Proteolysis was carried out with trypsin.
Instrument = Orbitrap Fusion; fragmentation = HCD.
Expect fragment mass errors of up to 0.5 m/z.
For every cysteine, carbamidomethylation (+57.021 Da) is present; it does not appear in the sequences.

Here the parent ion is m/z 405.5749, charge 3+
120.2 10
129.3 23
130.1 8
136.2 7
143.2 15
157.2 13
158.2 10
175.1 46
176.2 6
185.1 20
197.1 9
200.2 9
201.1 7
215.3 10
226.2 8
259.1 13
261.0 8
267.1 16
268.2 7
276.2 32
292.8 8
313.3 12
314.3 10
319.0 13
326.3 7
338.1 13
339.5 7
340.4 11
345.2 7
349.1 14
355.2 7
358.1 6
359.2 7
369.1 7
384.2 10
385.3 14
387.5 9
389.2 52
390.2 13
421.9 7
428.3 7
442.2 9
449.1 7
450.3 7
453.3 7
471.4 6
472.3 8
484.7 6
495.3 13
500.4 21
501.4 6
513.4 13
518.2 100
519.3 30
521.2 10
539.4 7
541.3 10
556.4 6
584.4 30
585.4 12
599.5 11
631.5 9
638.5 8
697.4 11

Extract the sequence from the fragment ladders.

The precursor, m/z 405.5749 with charge state 3+, has neutral mass 1213.703 Da.

y ions in order from the C-terminus, measured from water plus a proton (19.018):
y1 175.1: +156.1 = R
y2 276.2: +101.1 = T
y3 389.2: +113.0 = L/I
y4 518.2: +129.0 = E
y5 631.5: +113.3 = L/I
Step from the final y ion to the whole peptide (MH+): 583.2 = an open gap

Beginning at a proton (1.007), read the b ions from the N-terminus:
b2 200.2: +199.2 = a gap that fits A + K/Q (order open)
b3 313.3: +113.1 = L/I
b4 384.2: +70.9 = A
b5 513.4: +129.2 = E
b6 584.4: +71.0 = A
b7 697.4: +113.0 = L/I

Putting the steps together: [199.2]LAEALELTR. This is not a full sequence. Read L as L or I.

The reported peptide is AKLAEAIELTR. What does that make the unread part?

199.2 = AK (calculated 199.132)
Whole peptide: calculated 1213.703 Da, measured 1213.703.

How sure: 99%
Peak identities: [(157.2, "b3(2+) or y1-18"), (175.1, "y1"), (200.2, "b2"), (276.2, "y2"), (292.8, "b6(2+)"), (313.3, "b3"), (349.1, "b7(2+)"), (384.2, "b4"), (389.2, "y3"), (390.2, "y3+i"), (495.3, "b5-18"), (513.4, "b5"), (518.2, "y4"), (519.3, "y4+i"), (584.4, "b6"), (585.4, "b6+i"), (631.5, "y5"), (697.4, "b7")]